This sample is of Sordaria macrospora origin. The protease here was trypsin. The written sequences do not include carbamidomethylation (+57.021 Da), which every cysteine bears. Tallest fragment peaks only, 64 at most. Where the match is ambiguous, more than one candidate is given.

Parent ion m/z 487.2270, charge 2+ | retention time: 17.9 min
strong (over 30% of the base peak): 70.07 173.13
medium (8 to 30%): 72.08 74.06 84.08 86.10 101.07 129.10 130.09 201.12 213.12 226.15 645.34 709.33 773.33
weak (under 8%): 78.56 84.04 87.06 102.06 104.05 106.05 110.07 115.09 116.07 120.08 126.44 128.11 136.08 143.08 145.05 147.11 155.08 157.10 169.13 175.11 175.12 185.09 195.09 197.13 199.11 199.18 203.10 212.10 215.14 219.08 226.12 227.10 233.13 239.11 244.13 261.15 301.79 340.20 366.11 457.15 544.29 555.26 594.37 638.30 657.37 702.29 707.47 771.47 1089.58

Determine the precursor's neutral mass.
Subtract 1.00728 from the m/z and multiply the result by 2: 972.439 Da.

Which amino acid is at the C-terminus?
K = lysine.

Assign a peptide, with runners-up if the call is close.
1. TVAM(+15.99)M(+15.99)FNK, 99%

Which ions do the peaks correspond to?
147.11 is y1, 261.15 is y2, 555.26 is y4, 702.29 is y5, 773.33 is y6, 201.12 is b2, 129.10 is y1-H2O, 130.09 is y1-NH3, 244.13 is y2-NH3, 638.30 is y5-CH4SO, 709.33 is y6-CH4SO, 74.06 is a1, 173.13 is a2, 366.11 is AM(+15.99)M(+15.99) internal, 72.08 is Imm-V, 84.08 is Imm-K-NH3, 87.06 is Imm-N, 104.05 is Imm-M, 120.08 is Imm-F

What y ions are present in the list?
y1, y2, y4, y5 and y6.

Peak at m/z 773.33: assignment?
That peak, m/z 773.33, is y6: the last 6 residues (AMMFNK), charge 1+.